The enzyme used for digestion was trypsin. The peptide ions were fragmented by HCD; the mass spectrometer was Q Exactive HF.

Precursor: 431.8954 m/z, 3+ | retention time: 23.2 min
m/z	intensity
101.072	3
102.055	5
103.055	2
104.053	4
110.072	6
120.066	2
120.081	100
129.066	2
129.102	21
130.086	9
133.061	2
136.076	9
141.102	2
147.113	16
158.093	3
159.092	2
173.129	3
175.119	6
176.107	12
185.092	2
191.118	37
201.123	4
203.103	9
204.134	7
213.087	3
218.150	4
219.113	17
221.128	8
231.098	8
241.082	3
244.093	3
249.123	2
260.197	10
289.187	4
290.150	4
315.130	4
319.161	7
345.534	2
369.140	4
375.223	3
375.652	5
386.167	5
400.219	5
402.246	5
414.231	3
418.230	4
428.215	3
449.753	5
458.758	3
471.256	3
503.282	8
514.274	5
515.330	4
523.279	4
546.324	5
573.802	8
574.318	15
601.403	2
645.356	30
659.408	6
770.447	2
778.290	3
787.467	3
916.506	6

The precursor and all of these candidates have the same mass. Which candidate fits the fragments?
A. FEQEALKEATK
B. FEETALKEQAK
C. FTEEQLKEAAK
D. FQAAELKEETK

Answer: C
b and y ions that find a matching peak: 2 for A, 4 for B, 12 for C and 2 for D.

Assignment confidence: secure, 99%
Peak labels: {"y1": 147.113, "y2": 218.150, "y3": 289.187, "y4": 418.230, "y5": 546.324, "y6": 659.408, "y7": 787.467, "y8": 916.506, "y8++": 458.758, "y9++": 523.279, "y10++": 573.802, "b2": 249.123, "y1-H2O": 129.102, "y1-NH3": 130.086, "y2-NH3": 201.123, "y4-H2O": 400.219, "y7-NH3": 770.447, "y8-H2O++": 449.753, "y9-H2O++": 514.274, "a2": 221.128, "int(TE-CO)": 203.103, "int(TE-H2O)": 213.087, "int(TE)": 231.098, "immonium Q": 101.072, "immonium E": 102.055, "immonium F": 120.081}